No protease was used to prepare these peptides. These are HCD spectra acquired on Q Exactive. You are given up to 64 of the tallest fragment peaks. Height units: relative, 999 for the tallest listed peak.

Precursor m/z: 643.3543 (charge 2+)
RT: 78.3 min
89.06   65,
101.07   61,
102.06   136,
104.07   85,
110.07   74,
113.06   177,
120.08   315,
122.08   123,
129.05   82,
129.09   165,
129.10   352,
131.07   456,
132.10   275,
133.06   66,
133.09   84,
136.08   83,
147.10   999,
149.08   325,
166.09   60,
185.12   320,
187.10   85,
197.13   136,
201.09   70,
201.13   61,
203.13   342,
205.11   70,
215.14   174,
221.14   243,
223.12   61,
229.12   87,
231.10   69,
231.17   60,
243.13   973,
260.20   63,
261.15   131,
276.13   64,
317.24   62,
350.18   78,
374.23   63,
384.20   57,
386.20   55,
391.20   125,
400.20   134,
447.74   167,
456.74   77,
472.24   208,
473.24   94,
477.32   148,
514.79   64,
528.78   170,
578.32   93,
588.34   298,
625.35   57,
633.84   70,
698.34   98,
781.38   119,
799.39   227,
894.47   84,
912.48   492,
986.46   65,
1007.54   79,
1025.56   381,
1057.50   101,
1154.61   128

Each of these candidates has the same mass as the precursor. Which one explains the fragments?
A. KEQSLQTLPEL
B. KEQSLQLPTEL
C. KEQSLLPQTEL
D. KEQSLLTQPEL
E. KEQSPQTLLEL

KEQSPQTLLEL, labeled E. Matched b and y ions per candidate: 6 for A, 6 for B, 6 for C, 6 for D and 12 for E.

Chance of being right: 0.99
Peak labels: 101.07 imm(Q) | 102.06 imm(E) | 132.10 y1 | 243.13 y2-H2O | 261.15 y2 | 374.23 y3 | 386.20 b3 | 391.20 b7-H2O++ | 400.20 b7++ | 447.74 b8-H2O++ | 456.74 b8++ | 473.24 b4 | 698.34 b6 | 781.38 b7-H2O | 799.39 b7 | 894.47 b8-H2O | 912.48 b8 | 1025.56 b9 | 1154.61 b10